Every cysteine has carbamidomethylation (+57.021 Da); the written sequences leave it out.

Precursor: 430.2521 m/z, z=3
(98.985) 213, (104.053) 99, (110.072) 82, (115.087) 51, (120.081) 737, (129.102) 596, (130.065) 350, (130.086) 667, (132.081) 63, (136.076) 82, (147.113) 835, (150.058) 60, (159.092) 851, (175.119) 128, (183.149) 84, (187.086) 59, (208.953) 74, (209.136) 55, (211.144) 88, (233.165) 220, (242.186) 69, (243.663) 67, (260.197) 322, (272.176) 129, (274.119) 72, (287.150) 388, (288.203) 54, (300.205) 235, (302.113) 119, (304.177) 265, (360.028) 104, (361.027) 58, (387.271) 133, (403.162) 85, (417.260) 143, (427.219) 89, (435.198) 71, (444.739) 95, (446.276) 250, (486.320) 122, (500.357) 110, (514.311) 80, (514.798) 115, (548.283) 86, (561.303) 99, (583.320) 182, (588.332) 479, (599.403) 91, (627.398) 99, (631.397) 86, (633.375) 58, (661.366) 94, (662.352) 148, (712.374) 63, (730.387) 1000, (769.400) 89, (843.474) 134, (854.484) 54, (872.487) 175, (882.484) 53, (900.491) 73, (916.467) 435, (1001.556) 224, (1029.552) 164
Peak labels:
147.113 → y1
260.197 → y2
446.276 → y3
561.303 → y4
662.352 → y5
872.487 → y7
514.798 → y8^2
588.332 → y9^2
417.260 → b3
209.136 → b3^2
514.311 → b4
627.398 → b5
843.474 → b7
1029.552 → b8
129.102 → y1-H2O
130.086 → y1-NH3
242.186 → y2-H2O
854.484 → y7-H2O
233.165 → a2
486.320 → a4
599.403 → a5
1001.556 → a8
183.149 → int. PL-CO
211.144 → int. PL
274.119 → int. DW-CO
302.113 → int. DW
304.177 → int. FR
403.162 → int. TDW
427.219 → int. PLTD
120.081 → immonium F
159.092 → immonium W
Potential peptides: {"LFRPLTDWLK": "high"}
Modified residues: none
Theoretical neutral mass: 1287.7339 Da
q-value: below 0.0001
Source protein: Endoplasmin (EmuJ_001043900, A0A068YD70)
Residues: 584-593
Order taken from the database: none

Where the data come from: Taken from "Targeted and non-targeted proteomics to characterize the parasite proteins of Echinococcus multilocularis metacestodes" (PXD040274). Taxonomy: Echinococcus multilocularis. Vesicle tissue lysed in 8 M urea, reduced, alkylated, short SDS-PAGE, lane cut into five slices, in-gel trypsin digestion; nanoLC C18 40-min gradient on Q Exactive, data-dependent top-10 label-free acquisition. Conditions of this sample: material: metacestode vesicle tissue; method: nanoLC C18, Q Exactive, data-dependent label-free. The digestion used trypsin. Fragmentation | HCD.